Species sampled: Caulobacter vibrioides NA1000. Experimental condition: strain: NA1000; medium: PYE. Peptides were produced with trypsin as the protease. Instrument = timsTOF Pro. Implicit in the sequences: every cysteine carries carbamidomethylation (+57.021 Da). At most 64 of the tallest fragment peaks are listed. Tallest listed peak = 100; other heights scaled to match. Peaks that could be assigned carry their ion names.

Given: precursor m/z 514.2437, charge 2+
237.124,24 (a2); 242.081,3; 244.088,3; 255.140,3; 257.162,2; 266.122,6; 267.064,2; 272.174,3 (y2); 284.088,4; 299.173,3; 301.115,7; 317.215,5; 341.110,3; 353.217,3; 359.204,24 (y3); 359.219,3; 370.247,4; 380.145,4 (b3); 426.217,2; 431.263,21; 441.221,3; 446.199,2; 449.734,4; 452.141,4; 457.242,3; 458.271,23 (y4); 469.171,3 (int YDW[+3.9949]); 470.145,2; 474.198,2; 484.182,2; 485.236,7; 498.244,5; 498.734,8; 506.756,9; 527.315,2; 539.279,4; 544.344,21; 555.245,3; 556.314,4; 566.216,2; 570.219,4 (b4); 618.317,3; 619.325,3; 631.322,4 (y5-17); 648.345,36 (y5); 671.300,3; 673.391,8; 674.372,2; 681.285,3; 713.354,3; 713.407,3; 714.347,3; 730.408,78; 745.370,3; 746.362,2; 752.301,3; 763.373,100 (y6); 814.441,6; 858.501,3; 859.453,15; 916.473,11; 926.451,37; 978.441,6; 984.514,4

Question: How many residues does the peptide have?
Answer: It contains 8 residues.

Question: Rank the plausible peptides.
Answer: TYDW[+3.9949]VSPR, 90%

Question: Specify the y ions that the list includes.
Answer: y2, y3, y4, y5 and y6.

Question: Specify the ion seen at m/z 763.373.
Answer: Ion: y6. m/z: 763.373. Corresponds to the last 6 residues (DWVSPR), charge 1+.

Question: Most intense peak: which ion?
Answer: The peak at m/z 763.373 is y6: the last 6 residues (DWVSPR), charge 1+.

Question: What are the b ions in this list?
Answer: b3 and b4.